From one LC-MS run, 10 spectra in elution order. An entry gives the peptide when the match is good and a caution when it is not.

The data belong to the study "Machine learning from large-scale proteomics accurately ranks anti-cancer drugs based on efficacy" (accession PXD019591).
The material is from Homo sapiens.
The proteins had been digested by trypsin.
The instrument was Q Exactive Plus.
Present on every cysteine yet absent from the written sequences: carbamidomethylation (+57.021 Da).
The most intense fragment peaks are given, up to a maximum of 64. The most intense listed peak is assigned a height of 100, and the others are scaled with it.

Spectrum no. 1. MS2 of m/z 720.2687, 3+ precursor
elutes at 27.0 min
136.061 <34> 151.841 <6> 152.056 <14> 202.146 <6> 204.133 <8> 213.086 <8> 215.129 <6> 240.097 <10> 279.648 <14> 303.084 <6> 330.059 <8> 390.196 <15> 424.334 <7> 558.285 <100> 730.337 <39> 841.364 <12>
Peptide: ETEEQDSDS[Phospho]AEQGDPAGEGK
How sure: very low
Runners-up: ETEEQDS[Phospho]DSAEQGDPAGEGK - very low; ET[Phospho]EEQDSDSAEQGDPAGEGK - very low
Explained peaks (top candidate): 204.133 [y(2)] | 213.086 [b(2)-H2O] | 279.648 [y(6)++] | 390.196 [y(4)] | 558.285 [y(6)] | 730.337 [y(8)] | 841.364 [y(9)-NH3]

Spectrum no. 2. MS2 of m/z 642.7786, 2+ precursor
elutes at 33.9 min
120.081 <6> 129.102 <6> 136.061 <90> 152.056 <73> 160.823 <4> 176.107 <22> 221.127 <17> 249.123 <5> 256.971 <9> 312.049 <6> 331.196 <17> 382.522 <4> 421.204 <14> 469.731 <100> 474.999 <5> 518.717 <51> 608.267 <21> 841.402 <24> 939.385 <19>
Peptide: FTPPAESGS[Phospho]PSK
How sure: moderate
Runners-up: FTPPAES[Phospho]GSPSK - very low
Explained peaks (top candidate): 120.081 [immonium F] | 129.102 [y(1)-H2O] | 221.127 [a(2)] | 249.123 [b(2)] | 331.196 [y(3)] | 421.204 [y(9)-H3PO4++] | 469.731 [y(10)-H3PO4++] | 518.717 [y(10)++] | 841.402 [y(9)-H3PO4] | 939.385 [y(9)]

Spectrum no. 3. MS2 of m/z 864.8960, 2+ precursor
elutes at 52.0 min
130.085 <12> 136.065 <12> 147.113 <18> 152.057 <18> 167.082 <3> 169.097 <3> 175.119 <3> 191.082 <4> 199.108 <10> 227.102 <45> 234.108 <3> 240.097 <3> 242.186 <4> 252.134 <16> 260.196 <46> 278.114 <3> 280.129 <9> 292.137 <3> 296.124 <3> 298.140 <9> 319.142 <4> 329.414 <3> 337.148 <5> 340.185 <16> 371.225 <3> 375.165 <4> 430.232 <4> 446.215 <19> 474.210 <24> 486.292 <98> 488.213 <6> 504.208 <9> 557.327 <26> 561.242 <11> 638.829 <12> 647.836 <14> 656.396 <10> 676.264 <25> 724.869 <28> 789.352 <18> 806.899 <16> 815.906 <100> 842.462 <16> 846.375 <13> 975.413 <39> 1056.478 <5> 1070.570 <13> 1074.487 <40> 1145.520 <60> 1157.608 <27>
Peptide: [Acetyl]-AS[Phospho]PGHSDLGEVAPEIK
How sure: very high
Explained peaks: 130.085 [y(1)-NH3] | 147.113 [y(1)] | 169.097 [int AP] | 199.108 [int PE-CO] | 227.102 [int PE] | 242.186 [y(2)-H2O] | 260.196 [y(2)] | 280.129 [b(3)-H3PO4] | 298.140 [int APE] | 337.148 [b(4)-H3PO4] | 340.185 [int PEI] | 371.225 [y(3)-H2O] | 474.210 [b(5)-H3PO4] | 486.292 [y(4)] | 488.213 [b(10)-H3PO4++] | 557.327 [y(5)] | 561.242 [b(6)-H3PO4] | 638.829 [y(12)-H2O++] | 647.836 [y(12)++] | 656.396 [y(6)] | 676.264 [b(7)-H3PO4] | 724.869 [y(14)++] | 789.352 [b(8)-H3PO4] | 815.906 [p-H3PO4++] | 842.462 [y(8)] | 846.375 [b(9)-H3PO4] | 975.413 [b(10)-H3PO4] | 1070.570 [y(10)] | 1074.487 [b(11)-H3PO4] | 1145.520 [b(12)-H3PO4] | 1157.608 [y(11)]

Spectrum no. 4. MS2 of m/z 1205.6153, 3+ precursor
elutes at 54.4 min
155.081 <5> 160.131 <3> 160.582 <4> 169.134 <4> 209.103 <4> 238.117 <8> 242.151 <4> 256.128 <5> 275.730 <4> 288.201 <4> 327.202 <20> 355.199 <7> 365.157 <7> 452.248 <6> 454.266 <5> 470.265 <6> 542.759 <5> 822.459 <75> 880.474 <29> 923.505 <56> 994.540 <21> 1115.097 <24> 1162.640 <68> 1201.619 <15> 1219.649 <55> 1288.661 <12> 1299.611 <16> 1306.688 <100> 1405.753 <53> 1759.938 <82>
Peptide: AHSS[Phospho]PASLQLGAVSPGTLTPTGVVSGPAATPTAQHLR
How sure: low
Runners-up: AHS[Phospho]SPASLQLGAVSPGTLTPTGVVSGPAATPTAQHLR - very low; AHSSPAS[Phospho]LQLGAVSPGTLTPTGVVSGPAATPTAQHLR - very low
Explained peaks (top candidate): 155.081 [int PG] | 209.103 [b(2)] | 238.117 [int PAS-H2O] | 242.151 [int LQ] | 256.128 [int PAS] | 288.201 [y(2)] | 355.199 [int AVSP] | 365.157 [b(4)-H3PO4] | 454.266 [int PTGVV] | 822.459 [y(7)] | 880.474 [y(18)++] | 923.505 [y(8)] | 994.540 [y(9)] | 1115.097 [y(23)++] | 1162.640 [y(11)] | 1201.619 [b(13)-H3PO4] | 1219.649 [y(12)] | 1288.661 [b(14)-H3PO4] | 1299.611 [b(13)] | 1306.688 [y(13)] | 1405.753 [y(14)] | 1759.938 [y(18)]

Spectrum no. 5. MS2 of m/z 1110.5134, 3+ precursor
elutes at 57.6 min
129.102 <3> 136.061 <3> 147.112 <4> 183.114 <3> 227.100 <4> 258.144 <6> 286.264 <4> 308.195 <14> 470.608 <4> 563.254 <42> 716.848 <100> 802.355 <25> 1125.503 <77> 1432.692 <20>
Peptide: VGGVS[Phospho]PEEHPAPEVSTPFPPLPPEPEGGGEEK
How sure: very low
Runners-up: VGGVSPEEHPAPEVST[Phospho]PFPPLPPEPEGGGEEK - very low; VGGVSPEEHPAPEVS[Phospho]TPFPPLPPEPEGGGEEK - very low
Explained peaks (top candidate): 129.102 [a(2)] | 147.112 [y(1)] | 227.100 [int PE] | 258.144 [y(2)-H2O] | 308.195 [int PPL] | 563.254 [y(11)++] | 716.848 [y(14)++] | 802.355 [y(8)] | 1125.503 [y(11)] | 1432.692 [y(14)]

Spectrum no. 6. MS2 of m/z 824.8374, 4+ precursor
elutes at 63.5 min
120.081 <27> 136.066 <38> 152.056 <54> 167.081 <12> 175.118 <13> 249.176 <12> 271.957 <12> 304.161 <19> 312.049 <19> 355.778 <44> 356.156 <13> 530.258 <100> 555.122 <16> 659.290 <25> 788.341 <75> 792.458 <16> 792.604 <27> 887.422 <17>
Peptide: YQDEVFGGFVTEPQEES[Phospho]EEEVEEPEER
How sure: very low
Runners-up: YQDEVFGGFVT[Phospho]EPQEESEEEVEEPEER - very low; Y[Phospho]QDEVFGGFVTEPQEESEEEVEEPEER - very low
Explained peaks (top candidate): 120.081 [immonium F] | 175.118 [y(1)] | 304.161 [y(2)] | 530.258 [y(4)] | 659.290 [y(5)] | 788.341 [y(6)] | 887.422 [y(7)]

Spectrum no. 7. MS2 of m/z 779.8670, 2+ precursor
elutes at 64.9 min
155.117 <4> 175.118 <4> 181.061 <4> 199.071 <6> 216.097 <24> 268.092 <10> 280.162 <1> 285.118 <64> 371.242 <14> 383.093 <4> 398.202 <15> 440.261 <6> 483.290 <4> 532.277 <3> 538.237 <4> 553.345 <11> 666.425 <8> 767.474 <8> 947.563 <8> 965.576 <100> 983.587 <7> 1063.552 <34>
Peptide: SQS[Phospho]LPTTLLS[Phospho]PVR
How sure: very high
Explained peaks: 175.118 [y(1)] | 199.071 [b(2)-NH3] | 216.097 [b(2)] | 285.118 [b(3)-H3PO4] | 371.242 [y(3)] | 383.093 [b(3)] | 398.202 [b(4)-H3PO4] | 440.261 [y(4)-H3PO4] | 483.290 [y(9)-H3PO4++] | 532.277 [y(9)++] | 538.237 [y(4)] | 553.345 [y(5)-H3PO4] | 666.425 [y(6)-H3PO4] | 767.474 [y(7)-H3PO4] | 965.576 [y(9)-H3PO4] | 1063.552 [y(9)]

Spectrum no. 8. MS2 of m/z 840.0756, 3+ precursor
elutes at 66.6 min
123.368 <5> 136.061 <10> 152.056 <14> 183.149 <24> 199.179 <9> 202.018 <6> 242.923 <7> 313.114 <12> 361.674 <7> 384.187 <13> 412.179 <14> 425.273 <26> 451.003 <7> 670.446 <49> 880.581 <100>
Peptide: [Gln->pyro-Glu]-QSNVEDS[Phospho]PEKTCSIPIPTIIVK
How sure: low
Runners-up: [Gln->pyro-Glu]-QSNVEDSPEKTCS[Phospho]IPIPTIIVK - very low; [Gln->pyro-Glu]-QSNVEDSPEKT[Phospho]CSIPIPTIIVK - very low
Explained peaks (top candidate): 313.114 [b(3)] | 384.187 [a(4)] | 412.179 [b(4)] | 425.273 [int IPTI] | 670.446 [y(6)] | 880.581 [y(8)]

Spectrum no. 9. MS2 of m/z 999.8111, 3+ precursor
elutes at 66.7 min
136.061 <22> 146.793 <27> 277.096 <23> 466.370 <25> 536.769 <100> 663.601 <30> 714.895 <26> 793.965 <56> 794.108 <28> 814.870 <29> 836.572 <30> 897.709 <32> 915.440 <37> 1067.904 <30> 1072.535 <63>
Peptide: LPTAPFGCAPGTSFLQVT[Phospho]PPTSQNTTAR
How sure: very low
Runners-up: LPTAPFGCAPGTS[Phospho]FLQVTPPTSQNTTAR - very low; LPTAPFGCAPGT[Phospho]SFLQVTPPTSQNTTAR - very low
Explained peaks (top candidate): 536.769 [y(10)++] | 915.440 [b(9)] | 1072.535 [y(10)]

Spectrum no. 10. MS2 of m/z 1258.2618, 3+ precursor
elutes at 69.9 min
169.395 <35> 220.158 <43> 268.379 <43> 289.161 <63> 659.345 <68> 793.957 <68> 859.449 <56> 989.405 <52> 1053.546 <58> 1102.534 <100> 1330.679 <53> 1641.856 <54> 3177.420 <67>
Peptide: FPGDQVVNGAGPELSTGPS[Phospho]PGSPTLDIDQSIEQLNR
How sure: very low
Runners-up: FPGDQVVNGAGPELSTGPSPGS[Phospho]PTLDIDQSIEQLNR - very low; FPGDQVVNGAGPELS[Phospho]TGPSPGSPTLDIDQSIEQLNR - very low
Explained peaks (top candidate): 289.161 [y(2)] | 659.345 [y(5)] | 859.449 [y(7)] | 1053.546 [y(20)-H3PO4++] | 1102.534 [y(9)] | 1330.679 [y(11)] | 1641.856 [y(14)]